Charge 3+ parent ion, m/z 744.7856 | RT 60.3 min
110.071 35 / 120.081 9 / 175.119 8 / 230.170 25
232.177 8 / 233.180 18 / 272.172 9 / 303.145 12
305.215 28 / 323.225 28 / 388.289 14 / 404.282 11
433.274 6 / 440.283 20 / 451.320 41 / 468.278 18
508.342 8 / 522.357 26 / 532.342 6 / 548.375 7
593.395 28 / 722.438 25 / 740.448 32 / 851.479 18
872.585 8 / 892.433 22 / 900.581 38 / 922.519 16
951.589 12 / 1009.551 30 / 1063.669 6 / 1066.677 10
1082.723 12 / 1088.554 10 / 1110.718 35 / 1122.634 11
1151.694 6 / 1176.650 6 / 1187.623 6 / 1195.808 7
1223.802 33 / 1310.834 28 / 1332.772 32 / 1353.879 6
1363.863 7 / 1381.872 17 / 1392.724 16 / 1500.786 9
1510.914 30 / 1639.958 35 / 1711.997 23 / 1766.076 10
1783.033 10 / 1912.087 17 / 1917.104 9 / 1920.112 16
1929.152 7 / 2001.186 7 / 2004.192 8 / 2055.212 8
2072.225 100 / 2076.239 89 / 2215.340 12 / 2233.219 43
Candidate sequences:
* [+304.2071]-YK[+304.2071]PLLSAEEAAK[+304.2071]	99%
Modified residues: a TMTpro tag on the N-terminus, a TMTpro tag on K2 and a TMTpro tag on K12; Calculated monoisotopic mass: 2231.3347 Da; Error: +0.1 ppm; Bonds covered: 10 of 11; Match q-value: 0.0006; From protein: Staphylococcal nuclease domain-containing protein 1 (Snd1, Q66X93); Observed mass: 2231.335 Da; Specificity: one end was not made by the enzyme; Order taken from the database: P3-L4
Ion assignments:
110.071 35 = ? / 120.081 9 = ? / 175.119 8 = ? / 230.170 25 = ?
232.177 8 = ? / 233.180 18 = ? / 272.172 9 = ? / 303.145 12 = ?
305.215 28 = cleaved tag / 323.225 28 = ? / 388.289 14 = ? / 404.282 11 = ?
433.274 6 = ? / 440.283 20 = a1 / 451.320 41 = y1 / 468.278 18 = b1
508.342 8 = ? / 522.357 26 = y2 / 532.342 6 = ? / 548.375 7 = ?
593.395 28 = y3 / 722.438 25 = y4 / 740.448 32 = ? / 851.479 18 = y5
872.585 8 = a2 / 892.433 22 = ? / 900.581 38 = b2 / 922.519 16 = y6
951.589 12 = ? / 1009.551 30 = y7 / 1063.669 6 = ? / 1066.677 10 = ?
1082.723 12 = a4 / 1088.554 10 = ? / 1110.718 35 = b4 / 1122.634 11 = y8
1151.694 6 = ? / 1176.650 6 = ? / 1187.623 6 = ? / 1195.808 7 = a5
1223.802 33 = b5 / 1310.834 28 = b6 / 1332.772 32 = y10 / 1353.879 6 = a7
1363.863 7 = b7-H2O / 1381.872 17 = b7 / 1392.724 16 = ? / 1500.786 9 = ?
1510.914 30 = b8 / 1639.958 35 = b9 / 1711.997 23 = ? / 1766.076 10 = ?
1783.033 10 = ? / 1912.087 17 = ? / 1917.104 9 = ? / 1920.112 16 = ?
1929.152 7 = ? / 2001.186 7 = ? / 2004.192 8 = ? / 2055.212 8 = ?
2072.225 100 = ? / 2076.239 89 = ? / 2215.340 12 = ? / 2233.219 43 = ?

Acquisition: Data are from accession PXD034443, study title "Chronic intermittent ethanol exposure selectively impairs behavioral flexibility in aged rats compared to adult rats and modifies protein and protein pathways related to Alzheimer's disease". Organism of origin: Rattus norvegicus. Sample conditions: material: hippocampus; time: aged (70 weeks old at start); tmt mix: ethanol gavage and water gavage rats; fraction: 13. enzyme=trypsin. The measurements were made on Q Exactive HF.